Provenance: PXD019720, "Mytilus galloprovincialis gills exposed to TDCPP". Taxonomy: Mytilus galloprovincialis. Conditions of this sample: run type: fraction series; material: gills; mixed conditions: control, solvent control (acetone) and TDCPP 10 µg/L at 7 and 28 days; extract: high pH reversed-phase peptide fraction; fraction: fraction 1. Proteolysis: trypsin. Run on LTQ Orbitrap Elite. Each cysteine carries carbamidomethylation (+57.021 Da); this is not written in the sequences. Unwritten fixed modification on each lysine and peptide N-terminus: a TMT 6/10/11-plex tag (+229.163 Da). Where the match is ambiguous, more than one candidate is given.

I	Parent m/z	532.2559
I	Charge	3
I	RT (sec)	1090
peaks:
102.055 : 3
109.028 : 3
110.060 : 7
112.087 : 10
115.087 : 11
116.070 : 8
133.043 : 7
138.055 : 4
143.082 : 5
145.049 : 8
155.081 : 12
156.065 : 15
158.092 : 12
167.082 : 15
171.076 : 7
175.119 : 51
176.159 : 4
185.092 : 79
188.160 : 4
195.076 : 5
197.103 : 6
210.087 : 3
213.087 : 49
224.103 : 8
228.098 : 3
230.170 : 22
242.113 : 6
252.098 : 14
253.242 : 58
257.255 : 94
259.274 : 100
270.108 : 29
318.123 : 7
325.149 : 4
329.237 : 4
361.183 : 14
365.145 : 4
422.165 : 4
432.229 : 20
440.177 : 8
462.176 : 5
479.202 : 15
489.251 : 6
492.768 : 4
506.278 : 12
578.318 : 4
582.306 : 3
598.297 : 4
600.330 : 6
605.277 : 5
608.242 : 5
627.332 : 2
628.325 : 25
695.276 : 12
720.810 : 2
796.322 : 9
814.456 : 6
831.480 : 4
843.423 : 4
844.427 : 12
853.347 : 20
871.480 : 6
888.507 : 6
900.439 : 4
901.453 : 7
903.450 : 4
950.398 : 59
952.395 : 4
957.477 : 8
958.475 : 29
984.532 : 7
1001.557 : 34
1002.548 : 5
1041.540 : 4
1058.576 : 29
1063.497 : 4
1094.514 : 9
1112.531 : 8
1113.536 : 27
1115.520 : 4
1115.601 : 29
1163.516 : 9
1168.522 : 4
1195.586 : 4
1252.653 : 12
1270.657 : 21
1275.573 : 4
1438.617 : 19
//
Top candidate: SDGRPGTSESGCR
ID confidence: fairly confident, 90%
Modified residues: only the fixed ones; Calculated mass: 1593.7368 Da; Mass error: +5.7 ppm; Explained intensity: 24%; Cleavages seen: 9 of 12; Protein match: Rho GTPase-activating protein 5 (MGAL_10B048905, A0A8B6EHE7); Position in protein: 1410-1422; Protein's organism: Mytilus galloprovincialis
Peak annotations:
  102.055 Imm-E
  112.087 Imm-R-NH3
  133.043 Imm-C(cam)
  158.092 y1-NH3
  175.119 y1
  230.170 tag ion
  318.123 y2-NH3
  432.229 b2
  462.176 y4-NH3
  479.202 y4
  489.251 b3
  608.242 y5
  628.325 b4-NH3
  695.276 y6
  796.322 y7
  853.347 y8
  950.398 y9
  1163.516 y11